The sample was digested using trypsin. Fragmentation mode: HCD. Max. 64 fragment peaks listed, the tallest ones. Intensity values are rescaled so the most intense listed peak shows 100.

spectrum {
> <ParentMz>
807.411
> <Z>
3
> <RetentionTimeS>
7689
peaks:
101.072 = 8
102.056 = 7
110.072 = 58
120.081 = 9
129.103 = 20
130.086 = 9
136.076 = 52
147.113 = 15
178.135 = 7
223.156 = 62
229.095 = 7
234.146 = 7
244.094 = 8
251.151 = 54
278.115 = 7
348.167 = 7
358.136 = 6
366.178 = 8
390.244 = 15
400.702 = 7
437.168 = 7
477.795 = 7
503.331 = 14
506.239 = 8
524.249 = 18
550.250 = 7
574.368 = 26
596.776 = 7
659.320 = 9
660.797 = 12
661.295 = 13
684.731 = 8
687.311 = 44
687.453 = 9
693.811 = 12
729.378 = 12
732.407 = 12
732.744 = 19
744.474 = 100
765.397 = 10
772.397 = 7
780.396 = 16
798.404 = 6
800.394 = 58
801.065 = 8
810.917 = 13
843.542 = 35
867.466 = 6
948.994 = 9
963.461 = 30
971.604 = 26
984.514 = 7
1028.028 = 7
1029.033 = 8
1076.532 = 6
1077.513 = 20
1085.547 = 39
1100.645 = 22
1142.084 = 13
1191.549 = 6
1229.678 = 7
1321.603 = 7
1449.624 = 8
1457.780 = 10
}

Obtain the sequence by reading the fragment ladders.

The precursor sits at m/z 807.411 with charge 3+, so the neutral mass is 2419.211 Da.

y ladder, starting at 19.018 for water plus a proton, read from the C-terminus:
y1 147.113: +128.095 = K
y2 234.146: +87.033 = S
y3 390.244: +156.098 = R
y4 503.331: +113.087 = L/I
y5 574.368: +71.037 = A
y6 687.453: +113.085 = L/I
y7 744.474: +57.021 = G
y8 843.542: +99.068 = V
y9 971.604: +128.062 = Q
y10 1100.645: +129.041 = E
y11 1229.678: +129.033 = E
y13 1457.780: +228.102 = perhaps D + L/I, or E + V, or M + P, or N + N (order unknown)
Spacing between the final y ion and MH+: 962.44 = a stretch that the mass alone does not identify

The b series is read from the N-terminus and starts from a proton (1.007):
b2 251.151: +250.144 = perhaps H + L/I (order unknown)
b3 366.178: +115.027 = D
b5 524.249: +158.071 = perhaps A + S, or G + T (order unknown)
b6 687.311: +163.062 = Y
b7 800.394: +113.083 = L/I
b8 963.461: +163.067 = Y
b9 1077.513: +114.052 = N
b10 1191.549: +114.036 = N
b12 1449.624: +258.075 = a mass that would fit E + E

Together the steps give (250.144 Da)D(158.071 Da)YLYNNEEQVGLALRSK, with each open stretch written as its mass. Read L as L or I.

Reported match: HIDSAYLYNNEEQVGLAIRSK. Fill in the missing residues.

HI weighs 250.143, for the gap of 250.144.
SA weighs 158.069, for the gap of 158.071.
Calculated mass 2419.213 Da; observed 2419.211 Da.

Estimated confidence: near certain, 99%
Assigned peaks:
y1 147.113
y2 234.146
y3 390.244
y4 503.331
y5 574.368
y6 687.453
y7 744.474
y8 843.542
y9 971.604
y10 1100.645
y11 1229.678
y13 1457.780
y14^2+ 810.917
y15^2+ 867.466
y16^2+ 948.994
y17^2+ 984.514
y18^2+ 1028.028
y19^2+ 1085.547
y20^2+ 1142.084
b2 251.151
b3 366.178
b5 524.249
b6 687.311
b7 800.394
b7^2+ 400.702
b8 963.461
b9 1077.513
b10 1191.549
b11^2+ 660.797
b12 1449.624
y1-H2O 129.103
y1-NH3 130.086
y9-NH3^2+ 477.795
y19-H2O^2+ 1076.532
b3-H2O 348.167
b5-H2O 506.239
a2 223.156
a6 659.320
a7 772.397
internal-NN 229.095
internal-NE 244.094
internal-YN 278.115
internal-NNE 358.136
internal-DSAY 437.168
imm. Q 101.072
imm. E 102.056
imm. H 110.072
imm. Y 136.076
b11^2+ M+1 661.295